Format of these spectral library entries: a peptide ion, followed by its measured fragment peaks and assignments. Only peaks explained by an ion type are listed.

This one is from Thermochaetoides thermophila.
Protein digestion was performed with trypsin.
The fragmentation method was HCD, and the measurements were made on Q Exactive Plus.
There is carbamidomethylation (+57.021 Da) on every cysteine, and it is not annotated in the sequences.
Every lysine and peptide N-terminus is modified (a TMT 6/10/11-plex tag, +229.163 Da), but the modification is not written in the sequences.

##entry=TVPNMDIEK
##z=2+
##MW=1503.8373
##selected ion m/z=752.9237
| mz | int | Ion |
| ----- | ----- | ----- |
| 212.102 | 2 | internal-PN |
| 230.169 | 31 | intact tag |
| 303.222 | 6 | a1+ |
| 331.217 | 42 | b1+ |
| 376.274 | 21 | y1+ |
| 402.290 | 16 | a2+ |
| 412.274 | 7 | b2-H2O+ |
| 430.285 | 58 | b2+ |
| 458.168 | 5 | internal-PNMD |
| 505.317 | 11 | y2+ |
| 538.285 | 3 | y7++ |
| 587.818 | 2 | y8++ |
| 618.401 | 29 | y3+ |
| 641.382 | 4 | b4+ |
| 700.295 | 1 | internal-PNMDIE |
| 733.428 | 9 | y4+ |
| 743.920 | 9 | precursor-H2O++ |
| 744.418 | 14 | precursor-NH3++ |
| 772.421 | 4 | b5+ |
| 864.469 | 7 | y5+ |
| 887.448 | 22 | b6+ |
| 961.484 | 2 | y6-NH3+ |
| 978.512 | 6 | y6+ |
| 1000.531 | 4 | b7+ |
| 1057.550 | 2 | y7-H2O+ |
| 1058.542 | 3 | y7-NH3+ |
| 1075.562 | 100 | y7+ |
| 1129.578 | 7 | b8+ |
| 1174.631 | 11 | y8+ |
Probability: 99%

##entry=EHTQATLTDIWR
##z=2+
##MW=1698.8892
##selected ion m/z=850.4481
| mz | int | Ion |
| ----- | ----- | ----- |
| 110.071 | 17 | Imm-H |
| 159.092 | 16 | Imm-W |
| 175.119 | 50 | y1+ |
| 230.170 | 68 | intact tag |
| 331.217 | 24 | a1+ |
| 344.171 | 20 | y2-NH3+ |
| 359.212 | 59 | b1+ |
| 361.197 | 9 | y2+ |
| 440.229 | 15 | b6-H2O++ |
| 449.235 | 12 | b6++ |
| 468.276 | 17 | a2+ |
| 474.281 | 100 | y3+ |
| 496.271 | 37 | b2+ |
| 569.325 | 8 | a3+ |
| 597.319 | 23 | b3+ |
| 604.808 | 11 | b9-H2O++ |
| 613.813 | 39 | b9++ |
| 662.342 | 9 | y11-H2O++ |
| 670.358 | 9 | b10++ |
| 671.349 | 16 | y11++ |
| 690.358 | 11 | y5+ |
| 725.379 | 31 | b4+ |
| 796.415 | 28 | b5+ |
| 803.447 | 12 | y6+ |
| 841.445 | 62 | precursor-H2O++ |
| 879.450 | 9 | b6-H2O+ |
| 897.462 | 21 | b6+ |
| 904.489 | 21 | y7+ |
| 975.526 | 30 | y8+ |
| 992.527 | 7 | b7-H2O+ |
| 1010.549 | 14 | b7+ |
| 1085.568 | 7 | y9-H2O+ |
| 1103.584 | 36 | y9+ |
| 1111.593 | 12 | b8+ |
| 1204.630 | 56 | y10+ |
| 1208.606 | 12 | b9-H2O+ |
| 1226.620 | 79 | b9+ |
| 1339.704 | 20 | b10+ |
| 1341.688 | 51 | y11+ |
Probability: 99%

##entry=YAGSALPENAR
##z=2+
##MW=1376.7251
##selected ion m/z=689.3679
| mz | int | Ion |
| ----- | ----- | ----- |
| 158.092 | 4 | y1-NH3+ |
| 175.118 | 28 | y1+ |
| 227.102 | 7 | internal-PE |
| 229.129 | 5 | y2-NH3+ |
| 230.170 | 75 | intact tag |
| 246.156 | 7 | y2+ |
| 340.183 | 4 | internal-LPE |
| 341.145 | 11 | internal-PEN |
| 343.171 | 10 | y3-NH3+ |
| 360.198 | 31 | y3+ |
| 365.238 | 24 | a1+ |
| 393.232 | 40 | b1+ |
| 412.182 | 7 | internal-PENA |
| 436.274 | 6 | a2+ |
| 464.269 | 22 | b2+ |
| 521.292 | 8 | b3+ |
| 569.266 | 30 | y5-NH3+ |
| 580.328 | 5 | a4+ |
| 586.292 | 29 | y5+ |
| 608.323 | 19 | b4+ |
| 651.364 | 11 | a5+ |
| 679.359 | 65 | b5+ |
| 680.854 | 11 | precursor-NH3++ |
| 699.379 | 11 | y6+ |
| 764.447 | 11 | a6+ |
| 770.413 | 12 | y7+ |
| 792.444 | 100 | b6+ |
| 857.446 | 7 | y8+ |
| 914.467 | 46 | y9+ |
| 985.504 | 78 | y10+ |
| 990.545 | 4 | a8+ |
| 1018.537 | 23 | b8+ |
Probability: 99%

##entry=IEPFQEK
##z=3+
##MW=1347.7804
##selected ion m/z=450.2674
| mz | int | Ion |
| ----- | ----- | ----- |
| 102.055 | 2 | Imm-E |
| 120.080 | 32 | Imm-F |
| 230.170 | 23 | intact tag |
| 244.157 | 3 | y2-H2O++ |
| 308.186 | 8 | y3-H2O++ |
| 315.258 | 8 | a1+ |
| 343.253 | 23 | b1+ |
| 376.275 | 40 | y1+ |
| 444.301 | 7 | a2+ |
| 454.286 | 5 | b2-H2O+ |
| 472.295 | 100 | b2+ |
| 487.306 | 8 | y2-H2O+ |
| 505.317 | 49 | y2+ |
| 569.348 | 39 | b3+ |
| 615.366 | 3 | y3-H2O+ |
| 616.349 | 29 | y3-NH3+ |
| 633.376 | 25 | y3+ |
| 688.422 | 15 | a4+ |
| 716.417 | 20 | b4+ |
| 763.420 | 1 | y4-NH3+ |
| 780.444 | 2 | y4+ |
Probability: 99%

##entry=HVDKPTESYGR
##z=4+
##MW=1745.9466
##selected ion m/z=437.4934
| mz | int | Ion |
| ----- | ----- | ----- |
| 110.071 | 14 | Imm-H |
| 136.075 | 11 | Imm-Y |
| 158.092 | 7 | y1-NH3+ |
| 171.113 | 6 | internal-PT-CO |
| 175.119 | 21 | y1+ |
| 181.097 | 5 | internal-PT-H2O |
| 184.118 | 8 | b1++ |
| 199.107 | 5 | internal-PT |
| 215.113 | 6 | y2-NH3+ |
| 230.170 | 100 | intact tag |
| 232.140 | 12 | y2+ |
| 291.165 | 47 | b3++ |
| 313.531 | 12 | b4+++ |
| 339.233 | 11 | a1+ |
| 345.882 | 7 | b5+++ |
| 367.228 | 64 | b1+ |
| 378.176 | 4 | y3-NH3+ |
| 395.203 | 14 | y3+ |
| 405.192 | 5 | y7++ |
| 466.297 | 6 | b2+ |
| 469.794 | 73 | b4++ |
| 473.291 | 5 | internal-DK |
| 482.235 | 45 | y4+ |
| 581.323 | 40 | b3+ |
| 583.821 | 12 | y8++ |
| 593.266 | 11 | y5-H2O+ |
| 611.277 | 29 | y5+ |
| 641.334 | 5 | y9++ |
| 694.314 | 5 | y6-H2O+ |
| 712.325 | 36 | y6+ |
| 809.377 | 18 | y7+ |
Probability: 99%

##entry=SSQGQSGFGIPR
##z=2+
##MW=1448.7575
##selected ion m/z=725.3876
| mz | int | Ion |
| ----- | ----- | ----- |
| 120.080 | 17 | Imm-F |
| 175.118 | 22 | y1+ |
| 230.170 | 72 | intact tag |
| 255.144 | 71 | y2-NH3+ |
| 272.171 | 45 | y2+ |
| 289.207 | 14 | a1+ |
| 317.202 | 33 | b1+ |
| 404.233 | 19 | b2+ |
| 532.292 | 23 | b3+ |
| 589.313 | 13 | b4+ |
| 716.377 | 48 | precursor-H2O++ |
| 716.869 | 68 | precursor-NH3++ |
| 733.397 | 21 | y7+ |
| 804.406 | 14 | b6+ |
| 861.428 | 29 | b7+ |
| 918.478 | 45 | y9+ |
| 1008.495 | 14 | b8+ |
| 1046.533 | 17 | y10+ |
| 1065.514 | 100 | b9+ |
| 1133.566 | 51 | y11+ |
| 1150.607 | 23 | a10+ |
| 1178.597 | 74 | b10+ |
Probability: 99%